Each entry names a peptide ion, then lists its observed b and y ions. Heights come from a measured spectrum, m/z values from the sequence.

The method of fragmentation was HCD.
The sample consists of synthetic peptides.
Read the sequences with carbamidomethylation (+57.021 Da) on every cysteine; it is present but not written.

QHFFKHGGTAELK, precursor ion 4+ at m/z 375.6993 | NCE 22
147.113,18 = y(1)
230.642,5 = y(4)^2
260.197,42 = y(2)
266.125,1 = b(2)
281.166,2 = y(5)^2
371.186,100 = b(10)^3
389.239,16 = y(3)
406.717,5 = y(8)^2
412.224,3 = y(11)^3
414.200,2 = b(11)^3
457.910,6 = y(12)^3
460.277,20 = y(4)
470.233,1 = b(8)^2
470.764,2 = y(9)^2
520.757,3 = b(9)^2
544.298,4 = y(10)^2
556.275,3 = b(10)^2
561.324,5 = y(5)
617.833,7 = y(11)^2
618.346,6 = y(6)
620.797,3 = b(11)^2
675.367,5 = y(7)
812.426,2 = y(8)

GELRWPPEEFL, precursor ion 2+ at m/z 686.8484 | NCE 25
132.102,10 = y(1)
187.071,4 = b(2)
279.170,51 = y(2)
300.155,1 = b(3)
370.198,5 = b(6)^2
408.213,4 = y(3)
418.724,3 = b(7)^2
456.257,25 = b(4)
483.246,9 = b(8)^2
547.767,48 = b(9)^2
593.816,1 = y(9)^2
621.301,52 = b(10)^2
634.308,15 = y(5)
642.336,41 = b(5)
731.361,37 = y(6)
739.389,19 = b(6)
836.441,2 = b(7)
917.440,12 = y(7)
965.484,30 = b(8)
1073.542,5 = y(8)
1094.526,100 = b(9)
1186.625,3 = y(9)
1241.595,11 = b(10)

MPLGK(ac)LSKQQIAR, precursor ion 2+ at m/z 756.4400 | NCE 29
175.119,11 = y(1)
229.101,6 = b(2)
246.156,6 = y(2)
342.185,17 = b(3)
359.240,5 = y(3)
399.206,5 = b(4)
487.299,6 = y(4)
557.341,6 = y(9)^2
569.312,14 = b(5)
585.851,29 = y(10)^2
615.357,11 = y(5)
642.393,22 = y(11)^2
682.396,14 = b(6)
690.920,100 = y(12)^2
743.452,9 = y(6)
830.484,37 = y(7)
897.523,2 = b(8)
943.568,38 = y(8)
1025.581,2 = b(9)
1113.674,9 = y(9)
1153.640,2 = b(10)
1170.695,31 = y(10)
1266.724,2 = b(11)
1283.779,14 = y(11)
1337.761,2 = b(12)
1380.832,2 = y(12)

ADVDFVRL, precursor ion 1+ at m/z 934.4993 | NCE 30
286.140,3 = b(3)
288.203,7 = y(2)
401.167,15 = b(4)
534.340,69 = y(4)
548.235,21 = b(5)
647.304,2 = b(6)
649.367,3 = y(5)
748.435,100 = y(6)
803.405,13 = b(7)